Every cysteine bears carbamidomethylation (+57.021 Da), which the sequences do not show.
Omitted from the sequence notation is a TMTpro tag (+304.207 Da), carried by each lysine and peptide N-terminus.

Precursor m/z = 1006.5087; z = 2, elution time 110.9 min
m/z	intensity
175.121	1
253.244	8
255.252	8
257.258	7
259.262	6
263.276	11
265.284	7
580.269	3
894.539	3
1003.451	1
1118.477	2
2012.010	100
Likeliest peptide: CDPNPDDPLVPEIAR
Posterior probability: 0.90
Monoisotopic mass: 2011.0005 Da
Precursor error: +1.2 ppm
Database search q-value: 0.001
Interpreted peaks: 175.121 = y1, 894.539 = y8, 580.269 = b2, 1003.451 = b6, 1118.477 = b7, 2012.010 = precursor

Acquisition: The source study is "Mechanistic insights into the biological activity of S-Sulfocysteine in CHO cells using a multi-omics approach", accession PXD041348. Sample organism: Cricetulus griseus. Experimental condition: run type: fraction series; strain: CHO-K1 GS; material: cells; extract: tryptic peptides, high pH reversed-phase fraction; fraction: fraction 1. For digestion, trypsin was used. What were the spectra measured on? timsTOF Pro.